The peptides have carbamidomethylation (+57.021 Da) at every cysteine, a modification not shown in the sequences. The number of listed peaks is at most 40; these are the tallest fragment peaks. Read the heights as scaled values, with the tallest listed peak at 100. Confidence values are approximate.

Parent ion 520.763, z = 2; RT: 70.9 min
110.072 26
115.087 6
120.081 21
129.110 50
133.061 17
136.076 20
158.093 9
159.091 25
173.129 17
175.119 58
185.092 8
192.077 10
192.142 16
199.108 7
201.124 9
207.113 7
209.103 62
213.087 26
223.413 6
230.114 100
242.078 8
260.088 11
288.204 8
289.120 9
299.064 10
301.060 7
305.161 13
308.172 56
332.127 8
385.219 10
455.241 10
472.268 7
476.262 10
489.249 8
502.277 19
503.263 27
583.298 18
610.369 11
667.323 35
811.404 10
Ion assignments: 133.061: y1; 230.114: y2; 209.103: b2; 308.172: b3; 455.241: b4; 583.298: b5; 811.404: b7; 213.087: y2-NH3; 110.072: imm(H); 120.081: imm(F)
Peptide candidates:
  AHVFQIDPN (very strong, 99%)
Modifications: none | Calculated monoisotopic mass: 1039.5087 Da | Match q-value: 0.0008

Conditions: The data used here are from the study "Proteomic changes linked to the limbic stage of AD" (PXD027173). Derived from Homo sapiens. Sample details: material: brain tissue, entorhinal cortex; clinical group: Alzheimer's disease (Braak stage III-IV); extract: NAS-d3 chemical acetylation, unenriched peptides (global proteome and acetylome). Proteolysis: trypsin. MS instrument: Q Exactive HF | fragmentation: HCD.